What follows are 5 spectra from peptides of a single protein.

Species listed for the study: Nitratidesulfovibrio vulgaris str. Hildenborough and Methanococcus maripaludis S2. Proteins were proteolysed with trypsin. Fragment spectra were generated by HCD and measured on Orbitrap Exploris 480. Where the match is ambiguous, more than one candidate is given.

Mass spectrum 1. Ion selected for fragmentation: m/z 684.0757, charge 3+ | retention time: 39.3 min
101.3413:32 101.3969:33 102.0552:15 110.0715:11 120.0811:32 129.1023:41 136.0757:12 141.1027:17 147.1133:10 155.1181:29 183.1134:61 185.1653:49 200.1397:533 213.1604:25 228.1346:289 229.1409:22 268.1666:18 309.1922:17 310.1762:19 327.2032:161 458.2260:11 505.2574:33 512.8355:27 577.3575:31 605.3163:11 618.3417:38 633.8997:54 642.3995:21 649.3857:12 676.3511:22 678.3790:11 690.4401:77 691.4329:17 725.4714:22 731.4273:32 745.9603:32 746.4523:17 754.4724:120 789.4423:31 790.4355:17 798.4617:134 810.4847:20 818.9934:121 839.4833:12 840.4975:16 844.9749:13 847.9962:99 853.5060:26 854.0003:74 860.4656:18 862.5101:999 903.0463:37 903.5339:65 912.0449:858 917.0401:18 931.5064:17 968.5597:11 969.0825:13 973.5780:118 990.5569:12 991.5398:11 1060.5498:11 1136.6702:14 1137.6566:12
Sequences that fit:
1. NLVSEQLIEILRPIREK | 99%
Ions assigned: 862.5101 (y14++), 912.0449 (y15++), 200.1397 (a2), 228.1346 (b2), 327.2032 (b3), 818.9934 (y13++), 754.4724 (y12++), 690.4401 (y11++), 854.0003 (y14-NH3++), 903.5339 (y15-NH3++), 633.8997 (y10++), 129.1023 (y1-H2O), 903.0463 (y15-H2O++), 745.9603 (y12-NH3++), 577.3575 (y9++), 512.8355 (y8++), 853.5060 (y14-H2O++), 642.3995 (y5), 810.4847 (y13-NH3++), 310.1762 (b3-NH3), 309.1922 (b3-H2O), 102.0552 (immonium E), 458.2260 (internal SEQL), 147.1133 (y1)
Looks chimeric with: VIGYKEMGLEAELIQMAR, charge 3, m/z 684.36; its peaks: 213.1604 (b2), 505.2574 (y4), 618.3417 (y5), 731.4273 (y6), 860.4656 (y7), 931.5064 (y8), 1060.5498 (y9)

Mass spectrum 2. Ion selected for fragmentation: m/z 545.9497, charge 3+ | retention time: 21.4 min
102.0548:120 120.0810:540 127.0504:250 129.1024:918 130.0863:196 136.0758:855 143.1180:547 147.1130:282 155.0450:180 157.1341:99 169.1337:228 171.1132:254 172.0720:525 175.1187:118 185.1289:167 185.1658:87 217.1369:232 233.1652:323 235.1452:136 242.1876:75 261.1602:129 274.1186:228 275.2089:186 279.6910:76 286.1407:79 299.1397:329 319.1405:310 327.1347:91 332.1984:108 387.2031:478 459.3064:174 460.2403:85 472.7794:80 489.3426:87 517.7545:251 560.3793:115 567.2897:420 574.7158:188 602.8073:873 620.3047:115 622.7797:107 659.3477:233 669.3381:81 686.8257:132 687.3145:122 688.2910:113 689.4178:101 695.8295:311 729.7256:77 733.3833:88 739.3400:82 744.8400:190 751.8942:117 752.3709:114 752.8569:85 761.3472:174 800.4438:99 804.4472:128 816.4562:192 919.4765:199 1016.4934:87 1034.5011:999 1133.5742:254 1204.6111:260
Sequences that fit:
1. GNFIAVDDDEATIKK | 99%
Ions assigned: 1034.5011 (y9), 129.1024 (y1-H2O), 602.8073 (y11++), 143.1180 (internal AV-CO), 120.0810 (immonium F), 172.0720 (b2), 567.2897 (y10++), 233.1652 (internal FI-CO), 319.1405 (b3), 147.1130 (y1), 1204.6111 (y11), 171.1132 (internal AV), 1133.5742 (y10), 517.7545 (y9++), 659.3477 (y12++), 919.4765 (y8), 130.0863 (y1-NH3), 275.2089 (y2), 155.0450 (b2-NH3), 185.1289 (internal IA), 261.1602 (internal FI), 804.4472 (y7), 102.0548 (immonium E), 560.3793 (y5), 332.1984 (internal FIA), 689.4178 (y6), 157.1341 (internal IA-CO), 489.3426 (y4), 1016.4934 (y9-H2O), 460.2403 (y8++), 286.1407 (internal AVD), 242.1876 (internal IK)

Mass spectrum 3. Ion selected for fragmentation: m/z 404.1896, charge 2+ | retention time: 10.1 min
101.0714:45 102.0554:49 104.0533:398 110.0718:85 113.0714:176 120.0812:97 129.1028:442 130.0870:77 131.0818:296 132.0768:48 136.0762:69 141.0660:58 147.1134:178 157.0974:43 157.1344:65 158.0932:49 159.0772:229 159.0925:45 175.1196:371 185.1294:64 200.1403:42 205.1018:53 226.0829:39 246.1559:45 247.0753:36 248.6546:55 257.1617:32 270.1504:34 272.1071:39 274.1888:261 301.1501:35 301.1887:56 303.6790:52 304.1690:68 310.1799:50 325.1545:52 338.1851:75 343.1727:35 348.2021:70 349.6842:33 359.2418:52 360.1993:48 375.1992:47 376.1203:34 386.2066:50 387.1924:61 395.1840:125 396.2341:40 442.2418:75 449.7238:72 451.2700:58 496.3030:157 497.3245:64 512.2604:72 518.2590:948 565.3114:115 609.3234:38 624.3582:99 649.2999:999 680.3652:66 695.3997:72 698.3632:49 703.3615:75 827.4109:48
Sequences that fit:
1. GTMDEVR | 90%
Ions assigned: 649.2999 (y5), 518.2590 (y4), 104.0533 (immonium M), 175.1196 (y1), 131.0818 (a2), 274.1888 (y2), 159.0772 (b2), 395.1840 (precursor-H2O++), 141.0660 (b2-H2O), 325.1545 (y5++), 386.2066 (y3-NH3), 158.0932 (y1-NH3), 102.0554 (immonium E), 272.1071 (b3-H2O), 247.0753 (internal MD), 376.1203 (internal MDE), 257.1617 (y2-NH3)
Looks chimeric with: DRAGLAQHIAR, charge 3, m/z 403.23; its peaks: 246.1559 (y2), 343.1727 (b3), 359.2418 (y3), 496.3030 (y4), 624.3582 (y5), 695.3997 (y6)

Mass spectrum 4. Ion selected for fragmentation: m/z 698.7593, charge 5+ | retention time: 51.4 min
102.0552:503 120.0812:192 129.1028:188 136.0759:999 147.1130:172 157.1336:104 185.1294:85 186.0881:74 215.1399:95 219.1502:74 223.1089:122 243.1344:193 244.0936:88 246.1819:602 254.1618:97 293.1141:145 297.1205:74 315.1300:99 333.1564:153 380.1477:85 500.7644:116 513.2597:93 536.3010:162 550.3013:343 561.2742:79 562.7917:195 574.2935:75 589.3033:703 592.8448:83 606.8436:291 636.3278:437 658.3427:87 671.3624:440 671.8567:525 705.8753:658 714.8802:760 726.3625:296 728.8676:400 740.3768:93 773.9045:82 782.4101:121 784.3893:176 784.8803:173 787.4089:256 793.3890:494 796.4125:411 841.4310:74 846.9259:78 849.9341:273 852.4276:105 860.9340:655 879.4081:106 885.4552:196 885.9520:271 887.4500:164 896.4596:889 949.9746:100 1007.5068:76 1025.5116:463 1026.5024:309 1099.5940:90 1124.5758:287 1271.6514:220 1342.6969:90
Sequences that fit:
1. RPEKFGGDLVLESYEALENAFVEGLHPMDVK | 99%
Ions assigned: 136.0759 (immonium Y), 896.4596 (y8), 714.8802 (b13++), 589.3033 (y5), 705.8753 (b13-H2O++), 860.9340 (b15++), 246.1819 (y2), 102.0552 (immonium E), 793.3890 (y14++), 1025.5116 (y9), 671.3624 (b12++), 636.3278 (y11++), 796.4125 (b14++), 728.8676 (y13++), 550.3013 (b10++), 726.3625 (y6), 606.8436 (b11++), 1124.5758 (y10), 849.9341 (y15++), 885.9520 (y16++ iso1), 787.4089 (b14-H2O++), 1271.6514 (y11), 885.4552 (y16++), 562.7917 (y10++), 243.1344 (internal LE), 120.0812 (immonium F), 129.1028 (y1-H2O), 784.3893 (y14-H2O++), 784.8803 (y14-NH3++), 147.1130 (y1), 887.4500 (b8), 333.1564 (internal NAF), 293.1141 (internal YE), 500.7644 (b9++), 852.4276 (b15-NH3++), 157.1336 (internal AL-CO), 949.9746 (y17++), 315.1300 (internal ENA), 254.1618 (b2), 215.1399 (internal LE-CO), 513.2597 (y9++), 740.3768 (b20+++), 1342.6969 (y12), 1099.5940 (b10), 244.0936 (internal EN), 380.1477 (internal ESY), 185.1294 (internal AL), 1007.5068 (y9-H2O), 574.2935 (b15+++), 186.0881 (internal NA), 297.1205 (internal ENA-H2O)

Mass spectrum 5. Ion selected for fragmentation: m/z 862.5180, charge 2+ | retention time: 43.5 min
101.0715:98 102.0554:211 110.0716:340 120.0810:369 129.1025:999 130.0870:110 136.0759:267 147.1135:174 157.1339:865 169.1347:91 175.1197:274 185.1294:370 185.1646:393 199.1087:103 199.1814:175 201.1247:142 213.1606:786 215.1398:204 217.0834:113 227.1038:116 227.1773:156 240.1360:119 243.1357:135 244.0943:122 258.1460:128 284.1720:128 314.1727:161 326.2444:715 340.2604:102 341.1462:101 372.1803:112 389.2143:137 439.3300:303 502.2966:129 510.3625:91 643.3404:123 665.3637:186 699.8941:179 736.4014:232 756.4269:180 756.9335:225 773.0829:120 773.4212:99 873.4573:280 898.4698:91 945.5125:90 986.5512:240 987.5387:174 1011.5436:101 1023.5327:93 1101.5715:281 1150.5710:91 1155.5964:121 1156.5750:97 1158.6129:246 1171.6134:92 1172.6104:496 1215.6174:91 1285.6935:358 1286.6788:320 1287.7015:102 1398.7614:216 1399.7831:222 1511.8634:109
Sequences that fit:
1. IVILLADLHAYLNQK | 90%
Ions assigned: 129.1025 (y1-H2O), 157.1339 (internal LA-CO), 213.1606 (b2), 326.2444 (b3), 1172.6104 (y10), 185.1646 (a2), 185.1294 (internal LA), 1285.6935 (y11), 110.0716 (immonium H), 439.3300 (b4), 1101.5715 (y9), 873.4573 (y7), 136.0759 (immonium Y), 986.5512 (y8), 736.4014 (y6), 756.9335 (y13++ iso1), 1398.7614 (y12), 665.3637 (y5), 756.4269 (y13++), 699.8941 (y12++), 199.1814 (internal IL-CO), 147.1135 (y1), 227.1773 (internal IL), 389.2143 (y3), 502.2966 (y4), 258.1460 (y2-NH3), 1155.5964 (y10-NH3), 130.0870 (y1-NH3), 1511.8634 (y13), 340.2604 (internal ILL), 101.0715 (immonium Q)

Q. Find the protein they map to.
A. Tyrosine--tRNA ligase (tyrS, Q6M0K7, Methanococcus maripaludis).

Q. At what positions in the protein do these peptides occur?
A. IVILLADLHAYLNQK (70-84), GTMDEVR (85-91), GNFIAVDDDEATIKK (222-236), RPEKFGGDLVLESYEALENAFVEGLHPMDVK (269-299), NLVSEQLIEILRPIREK (300-316).

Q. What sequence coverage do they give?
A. Coverage: 85 of 319 residues, 27%.